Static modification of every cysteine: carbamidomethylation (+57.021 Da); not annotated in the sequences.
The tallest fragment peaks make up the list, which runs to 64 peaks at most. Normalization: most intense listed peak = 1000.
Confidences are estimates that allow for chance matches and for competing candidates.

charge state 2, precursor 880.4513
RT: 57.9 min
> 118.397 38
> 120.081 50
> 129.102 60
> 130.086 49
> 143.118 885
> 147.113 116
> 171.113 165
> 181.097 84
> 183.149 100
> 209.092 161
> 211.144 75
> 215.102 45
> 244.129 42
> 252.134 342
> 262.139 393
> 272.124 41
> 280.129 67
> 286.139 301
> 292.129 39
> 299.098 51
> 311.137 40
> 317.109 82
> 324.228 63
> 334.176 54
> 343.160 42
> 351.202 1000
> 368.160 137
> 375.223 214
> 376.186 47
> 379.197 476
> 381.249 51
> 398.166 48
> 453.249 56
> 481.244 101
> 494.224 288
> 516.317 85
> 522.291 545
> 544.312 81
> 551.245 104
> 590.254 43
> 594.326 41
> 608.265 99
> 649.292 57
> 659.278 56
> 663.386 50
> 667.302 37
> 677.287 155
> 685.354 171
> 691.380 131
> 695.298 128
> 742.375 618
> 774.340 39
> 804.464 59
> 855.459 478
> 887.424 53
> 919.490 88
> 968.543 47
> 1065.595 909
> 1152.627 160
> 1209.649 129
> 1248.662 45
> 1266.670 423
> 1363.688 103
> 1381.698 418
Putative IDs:
* [-17.0265]-QPAVDGGSPILGYFIDK	0.99
Modifications: cyclisation to pyroglutamate on the N-terminus
Theoretical neutral mass: 1758.8829 Da
Bonds covered: 15 of 16
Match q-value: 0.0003
Protein: Myomesin-1 (MYOM1, P52179)
Position in protein: 532-548
Species: Homo sapiens
Measured neutral mass: 1758.888 Da
Peaks accounted for:
y1: 147.113
y2: 262.139
y3: 375.223
y4: 522.291
y5: 685.354
y6: 742.375
y7: 855.459
y8: 968.543
y9: 1065.595
y10: 1152.627
y11: 1209.649
y12: 1266.670
y13: 1381.698
b2: 209.092
b3: 280.129
b4: 379.197
b5: 494.224
b6: 551.245
b7: 608.265
b8: 695.298
y1-H2O: 129.102
y1-NH3: 130.086
y2-H2O: 244.129
y12-H2O: 1248.662
y13-H2O: 1363.688
b7-H2O: 590.254
b8-H2O: 677.287
b9-H2O: 774.340
b10-H2O: 887.424
a2: 181.097
a3: 252.134
a4: 351.202
a8: 667.302
internal AV-CO: 143.118
internal AV: 171.113
internal PI-CO: 183.149
internal PI: 211.144
internal VD: 215.102
internal VDG: 272.124
internal AVD: 286.139
internal YF: 311.137
internal DGGS: 317.109
internal PIL: 324.228
internal LGY: 334.176
internal AVDG: 343.160
internal GYF: 368.160
internal FID: 376.186
internal PILG: 381.249
internal LGYF: 481.244
internal PILGY: 544.312
internal PILGYF: 691.380
imm. F: 120.081

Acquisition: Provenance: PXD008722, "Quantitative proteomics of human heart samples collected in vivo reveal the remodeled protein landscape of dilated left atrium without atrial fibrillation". The biological material was derived from Homo sapiens. Conditions of this sample: material: right atrium biopsy; clinical group: mitral valve regurgitation; fraction: 1. Enzyme: trypsin. Peptides were fragmented with HCD and the spectra were recorded on Q Exactive.